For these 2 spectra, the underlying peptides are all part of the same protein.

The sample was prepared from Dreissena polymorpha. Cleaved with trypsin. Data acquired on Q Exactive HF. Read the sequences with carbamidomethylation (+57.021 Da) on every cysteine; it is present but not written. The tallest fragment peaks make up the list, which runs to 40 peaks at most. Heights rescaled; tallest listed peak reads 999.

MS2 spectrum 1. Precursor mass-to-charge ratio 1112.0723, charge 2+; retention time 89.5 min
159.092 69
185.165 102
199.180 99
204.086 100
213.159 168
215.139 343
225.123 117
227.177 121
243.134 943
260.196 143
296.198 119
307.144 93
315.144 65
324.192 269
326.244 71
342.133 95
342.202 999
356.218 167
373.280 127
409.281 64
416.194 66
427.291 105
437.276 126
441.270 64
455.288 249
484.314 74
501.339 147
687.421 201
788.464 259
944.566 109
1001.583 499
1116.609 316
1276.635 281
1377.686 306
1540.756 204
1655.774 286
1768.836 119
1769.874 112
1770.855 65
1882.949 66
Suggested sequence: ELVLLDYTCN(+0.98)GGVTWQLLK
Chance of being right: 99%
Annotated peaks:
ion	m/z
immonium W	159.092
int. LV-CO	185.165
int. LL-CO	199.180
int. LV	213.159
a2	215.139
b2-H2O	225.123
int. LL	227.177
b2	243.134
y2	260.196
int. WQ	315.144
b3-H2O	324.192
int. LVL	326.244
b3	342.202
y3	373.280
int. TWQ	416.194
a4	427.291
b4-H2O	437.276
int. VLLD	441.270
b4	455.288
y4-NH3	484.314
y4	501.339
y5	687.421
y6	788.464
y8	944.566
y9	1001.583
y10	1116.609
y11	1276.635
y12	1377.686
y13	1540.756
y14	1655.774
y15	1768.836

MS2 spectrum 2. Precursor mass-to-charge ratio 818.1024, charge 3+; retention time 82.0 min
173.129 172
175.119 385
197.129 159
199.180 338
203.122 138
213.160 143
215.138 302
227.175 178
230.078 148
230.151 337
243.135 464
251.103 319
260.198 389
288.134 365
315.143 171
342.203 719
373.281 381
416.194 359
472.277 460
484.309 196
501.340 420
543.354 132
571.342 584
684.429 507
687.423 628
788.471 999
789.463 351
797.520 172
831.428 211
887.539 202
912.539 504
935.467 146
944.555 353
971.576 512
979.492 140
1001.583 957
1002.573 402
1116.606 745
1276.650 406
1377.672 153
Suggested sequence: TKELVLLDYTCN(+0.98)GGVTWQLLK
Chance of being right: 98%
Annotated peaks:
ion	m/z
int. LL-CO	199.180
int. LV	213.160
int. EL-CO	215.138
int. LL	227.175
int. N(+0.98)GG	230.078
b2	230.151
int. EL	243.135
y2	260.198
int. TW	288.134
int. WQ	315.143
int. ELV	342.203
y3	373.281
int. TWQ	416.194
b4	472.277
y4-NH3	484.309
y4	501.340
a5	543.354
b5	571.342
b6	684.429
y5	687.423
y6	788.471
b7	797.520
y7	887.539
b8	912.539
y8	944.555
y9	1001.583
y10	1116.606
y11	1276.650
y12	1377.672

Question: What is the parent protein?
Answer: Reelin (DPMN_004902, A0A9D4RW06).

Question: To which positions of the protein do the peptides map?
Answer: TKELVLLDYTCNGGVTWQLLK (905-925), ELVLLDYTCNGGVTWQLLK (907-925).

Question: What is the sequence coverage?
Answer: Covered residues: 21/1178 (2%).